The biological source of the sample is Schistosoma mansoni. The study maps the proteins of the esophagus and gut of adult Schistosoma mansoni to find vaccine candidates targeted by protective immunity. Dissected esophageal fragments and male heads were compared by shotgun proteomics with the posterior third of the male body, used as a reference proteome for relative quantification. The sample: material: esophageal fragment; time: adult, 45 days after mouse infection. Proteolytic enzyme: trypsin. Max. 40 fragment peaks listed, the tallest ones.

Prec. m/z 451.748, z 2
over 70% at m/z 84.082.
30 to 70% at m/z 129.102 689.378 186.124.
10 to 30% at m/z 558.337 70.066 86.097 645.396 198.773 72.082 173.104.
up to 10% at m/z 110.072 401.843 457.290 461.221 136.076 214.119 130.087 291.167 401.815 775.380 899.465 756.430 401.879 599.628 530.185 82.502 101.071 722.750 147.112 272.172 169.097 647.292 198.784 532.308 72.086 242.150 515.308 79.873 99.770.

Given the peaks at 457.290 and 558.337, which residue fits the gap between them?
The step is 101.047; threonine (T) has residue mass 101.048 and matches it.

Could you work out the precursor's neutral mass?
First m/z − 1.00728, then × 2: 901.481 Da.

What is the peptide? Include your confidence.
- NVMTGKPR, 0.99

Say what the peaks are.
K-NH3 immonium: 84.082
y6: 689.378
a2: 186.124
y5: 558.337
P immonium: 70.066
V immonium: 72.082
y4: 457.290
b2: 214.119
y2: 272.172